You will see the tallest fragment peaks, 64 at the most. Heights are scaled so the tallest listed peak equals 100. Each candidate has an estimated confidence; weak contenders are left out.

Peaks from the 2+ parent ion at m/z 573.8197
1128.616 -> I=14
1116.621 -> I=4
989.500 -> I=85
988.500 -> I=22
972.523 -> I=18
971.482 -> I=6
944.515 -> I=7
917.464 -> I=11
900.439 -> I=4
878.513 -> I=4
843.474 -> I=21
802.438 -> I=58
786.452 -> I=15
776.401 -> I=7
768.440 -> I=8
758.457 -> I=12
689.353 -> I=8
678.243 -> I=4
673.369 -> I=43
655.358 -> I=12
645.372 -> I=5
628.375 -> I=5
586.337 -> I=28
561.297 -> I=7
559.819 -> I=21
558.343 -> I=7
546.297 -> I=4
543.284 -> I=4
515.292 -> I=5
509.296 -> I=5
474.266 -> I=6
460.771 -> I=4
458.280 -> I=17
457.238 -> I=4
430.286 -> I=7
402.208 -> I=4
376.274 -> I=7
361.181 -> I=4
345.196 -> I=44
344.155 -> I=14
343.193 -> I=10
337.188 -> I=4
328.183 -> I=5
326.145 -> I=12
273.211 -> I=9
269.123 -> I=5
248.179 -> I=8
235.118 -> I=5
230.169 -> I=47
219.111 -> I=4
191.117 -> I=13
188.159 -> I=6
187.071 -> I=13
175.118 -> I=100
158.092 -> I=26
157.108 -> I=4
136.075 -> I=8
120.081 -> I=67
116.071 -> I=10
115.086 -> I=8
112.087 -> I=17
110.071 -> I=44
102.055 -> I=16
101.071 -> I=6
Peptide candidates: {"(+229.16)-DLQSLGER": "99%"}
PTMs: a TMT 6/10/11-plex tag on the N-terminus
Theoretical neutral mass: 1145.6243 Da
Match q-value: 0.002
Measured neutral mass: 1145.625 Da
Peak assignments: 175.118 is y1, 802.438 is y7, 230.169 is tag ion, 345.196 is b1, 673.369 is b4, 586.337 is b3, 158.092 is y1-NH3, 843.474 is b6, 972.523 is b7, 458.280 is b2, 112.087 is imm R-NH3, 102.055 is imm E, 786.452 is b5, 344.155 is y3-NH3, 187.071 is int GE, 655.358 is b4-H2O, 758.457 is a5, 768.440 is b5-H2O, 689.353 is y6, 561.297 is y5, 430.286 is a2, 944.515 is a7, 558.343 is a3, 101.071 is imm Q, 474.266 is y4, 645.372 is a4, 457.238 is y4-NH3, 361.181 is y3, 157.108 is y1-H2O, 543.284 is y5-H2O

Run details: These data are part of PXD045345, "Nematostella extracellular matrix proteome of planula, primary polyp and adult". The sample originates from Nematostella vectensis. Sample conditions: material: decellularized mesoglea (extracellular matrix). The protease here was trypsin. Mass spectrometer used: Q Exactive.